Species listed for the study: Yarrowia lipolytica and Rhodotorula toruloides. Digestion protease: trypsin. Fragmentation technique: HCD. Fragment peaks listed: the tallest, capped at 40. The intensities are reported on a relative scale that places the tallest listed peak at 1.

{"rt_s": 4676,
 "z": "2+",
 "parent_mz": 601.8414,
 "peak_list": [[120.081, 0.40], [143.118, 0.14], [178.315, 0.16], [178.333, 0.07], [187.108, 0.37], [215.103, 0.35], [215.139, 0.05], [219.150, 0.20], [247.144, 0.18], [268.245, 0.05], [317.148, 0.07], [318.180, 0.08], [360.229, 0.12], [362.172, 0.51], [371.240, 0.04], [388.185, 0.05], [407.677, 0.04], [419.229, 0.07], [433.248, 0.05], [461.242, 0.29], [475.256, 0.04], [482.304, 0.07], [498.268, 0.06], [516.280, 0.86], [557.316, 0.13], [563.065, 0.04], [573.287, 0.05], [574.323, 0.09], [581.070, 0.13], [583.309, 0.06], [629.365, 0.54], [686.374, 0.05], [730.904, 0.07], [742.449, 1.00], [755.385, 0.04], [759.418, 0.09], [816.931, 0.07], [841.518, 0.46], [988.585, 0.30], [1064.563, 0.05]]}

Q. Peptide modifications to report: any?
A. The answer is no.

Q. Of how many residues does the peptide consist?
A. 12 amino acid residues.

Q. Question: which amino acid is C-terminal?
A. Lysine, K.

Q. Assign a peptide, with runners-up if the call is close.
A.
1) DVFVLLPTGGGK	99%

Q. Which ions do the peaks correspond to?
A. 120.081 -> Imm-F | 187.108 -> a2 | 215.103 -> b2 | 219.150 -> int(VF-CO) | 247.144 -> int(VF) | 318.180 -> y4 | 360.229 -> int(FVL) | 362.172 -> b3 | 419.229 -> y5 | 433.248 -> a4 | 461.242 -> b4 | 498.268 -> y6-H2O | 516.280 -> y6 | 574.323 -> b5 | 629.365 -> y7 | 742.449 -> y8 | 841.518 -> y9 | 988.585 -> y10

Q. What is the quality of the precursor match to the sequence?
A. Calculated m/z 601.8426 implies an error of -2.0 ppm.

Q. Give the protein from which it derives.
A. DNA 3'-5' helicase (FGENESH: predicted gene_14.2, A0A0K3CTP2, Rhodotorula toruloides), residues 758 to 769 (shared; other genes: 4).